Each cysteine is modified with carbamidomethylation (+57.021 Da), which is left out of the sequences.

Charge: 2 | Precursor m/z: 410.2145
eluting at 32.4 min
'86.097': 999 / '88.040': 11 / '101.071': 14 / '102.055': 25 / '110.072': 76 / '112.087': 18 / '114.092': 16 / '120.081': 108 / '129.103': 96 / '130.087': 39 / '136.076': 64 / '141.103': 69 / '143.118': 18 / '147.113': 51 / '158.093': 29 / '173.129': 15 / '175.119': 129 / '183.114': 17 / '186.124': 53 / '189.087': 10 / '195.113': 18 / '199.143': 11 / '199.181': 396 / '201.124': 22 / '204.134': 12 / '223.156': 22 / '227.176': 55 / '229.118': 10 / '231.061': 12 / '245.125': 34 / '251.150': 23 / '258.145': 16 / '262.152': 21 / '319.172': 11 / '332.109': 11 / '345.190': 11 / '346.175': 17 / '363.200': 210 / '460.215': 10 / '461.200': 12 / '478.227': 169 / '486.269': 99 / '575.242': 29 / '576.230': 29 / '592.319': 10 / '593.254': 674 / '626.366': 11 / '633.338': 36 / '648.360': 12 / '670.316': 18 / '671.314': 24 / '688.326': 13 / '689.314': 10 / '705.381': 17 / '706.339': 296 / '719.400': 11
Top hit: LLDDTSR (99%)
Molecular formula: C33H58N10O14
Calculated mass: 818.4134 Da
Explained intensity: 76%
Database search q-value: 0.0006
Protein: Lamin Dm0 (101743323, A0A8R1WPW6)
Residues: 120-126
Precursor neutral mass: 818.414 Da
Order not shown by the fragments: none
Assigned peaks:
  175.119 y1
  262.152 y2
  363.200 y3
  478.227 y4
  593.254 y5
  706.339 y6
  227.176 b2
  158.093 y1-NH3
  245.125 y2-NH3
  345.190 y3-H2O
  346.175 y3-NH3
  460.215 y4-H2O
  461.200 y4-NH3
  575.242 y5-H2O
  576.230 y5-NH3
  688.326 y6-H2O
  689.314 y6-NH3
  199.181 a2
  189.087 int. TS
  201.124 int. LD-CO
  229.118 int. LD
  231.061 int. DD
  332.109 int. DDT
  86.097 imm. L/I
  88.040 imm. D
  112.087 imm. R-NH3

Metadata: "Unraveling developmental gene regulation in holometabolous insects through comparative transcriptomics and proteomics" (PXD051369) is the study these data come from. The sample analysed here came from Bombyx mori. Experimental condition: material: whole animal; time: pupa, day 3 post-pupation; stage: pupa. Proteins were digested with trypsin. For these measurements the instrument was Orbitrap Exploris 480 and fragmentation was done by HCD.